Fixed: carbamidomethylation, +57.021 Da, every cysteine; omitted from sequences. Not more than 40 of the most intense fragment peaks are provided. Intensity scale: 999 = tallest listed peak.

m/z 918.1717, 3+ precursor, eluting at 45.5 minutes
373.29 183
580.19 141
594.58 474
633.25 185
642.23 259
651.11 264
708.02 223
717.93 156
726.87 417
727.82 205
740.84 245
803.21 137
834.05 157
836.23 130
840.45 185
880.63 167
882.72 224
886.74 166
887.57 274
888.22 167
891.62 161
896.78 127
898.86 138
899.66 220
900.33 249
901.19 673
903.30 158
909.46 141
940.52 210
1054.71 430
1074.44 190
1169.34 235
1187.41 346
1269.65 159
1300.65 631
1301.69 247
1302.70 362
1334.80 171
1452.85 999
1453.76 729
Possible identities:
* RVYTISGEPALLPSPEAEAIELAVVK	tentative
Peaks accounted for: y14 1452.85, y14^2 726.87, y16^2 840.45, b5 633.25, b10 1074.44, b11 1187.41, b11^2 594.58, b12 1300.65, b12^2 651.11, b17^2 891.62, b22^2 1169.34, y14-18^2 717.93, b12 iso1 1301.69, y14 iso1 1453.76

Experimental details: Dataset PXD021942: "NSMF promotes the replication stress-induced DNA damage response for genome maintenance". The sample was prepared from Homo sapiens. Sample details: strain: HEK293T; material: cell lysate; extract: FLAG-M2 immunoprecipitation, in-gel digest. The protease here was trypsin. Instrument used: Orbitrap Fusion Lumos. Fragmentation used: CID. The fragment scans are low resolution (about ±0.5 m/z).